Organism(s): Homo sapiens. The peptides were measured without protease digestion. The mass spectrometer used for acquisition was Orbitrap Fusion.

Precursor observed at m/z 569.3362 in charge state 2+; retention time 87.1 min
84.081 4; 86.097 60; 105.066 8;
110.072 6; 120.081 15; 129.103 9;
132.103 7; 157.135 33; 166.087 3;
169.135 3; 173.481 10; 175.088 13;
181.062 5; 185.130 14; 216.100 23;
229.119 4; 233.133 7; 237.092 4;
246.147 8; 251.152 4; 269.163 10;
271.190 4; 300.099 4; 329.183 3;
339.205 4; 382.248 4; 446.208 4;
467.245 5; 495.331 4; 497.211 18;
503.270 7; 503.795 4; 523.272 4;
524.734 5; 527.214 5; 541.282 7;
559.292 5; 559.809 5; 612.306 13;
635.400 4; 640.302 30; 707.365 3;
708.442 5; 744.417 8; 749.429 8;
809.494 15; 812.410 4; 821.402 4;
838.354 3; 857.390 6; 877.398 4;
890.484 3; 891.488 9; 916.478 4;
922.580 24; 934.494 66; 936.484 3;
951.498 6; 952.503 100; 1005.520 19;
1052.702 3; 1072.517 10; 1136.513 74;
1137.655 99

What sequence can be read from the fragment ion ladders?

The precursor ion at m/z 569.3362 carries charge 2+, so its neutral mass is 1136.658 Da.

Reading the y ions from the C-terminus, with water plus a proton (19.018) as the start:
y1 132.103: +113.085 = L/I
y2 269.163: +137.060 = H
y3 382.248: +113.085 = L/I
y4 495.331: +113.083 = L/I
y6 708.442: +213.111 = possibly G + R, or N + V
y7 809.494: +101.052 = T
y8 922.580: +113.086 = L/I
From: last y ion; to: whole peptide (MH+); difference: 215.09 = possibly N + T, or Q + S

The b series is read from the N-terminus and starts from a proton (1.007):
b2 216.100: +215.093 = possibly N + T, or Q + S
b3 329.183: +113.083 = L/I

What the steps support is [215.093 Da]LT[213.111 Da]LLHL; they leave the rest open. L stands for leucine or isoleucine, which have the same mass.

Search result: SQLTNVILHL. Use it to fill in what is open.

Gap 215.093 -> SQ (215.091)
Gap 213.111 -> NV (213.111)
Its calculated mass is 1136.655 Da, and the precursor gives 1136.658.

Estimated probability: 0.99
Fragment assignments: 86.10 -> imm L/I | 110.07 -> imm H | 132.10 -> y1 | 216.10 -> b2 | 251.15 -> y2-H2O | 269.16 -> y2 | 329.18 -> b3 | 382.25 -> y3 | 495.33 -> y4 | 503.80 -> b9²⁺ | 708.44 -> y6 | 809.49 -> y7 | 922.58 -> y8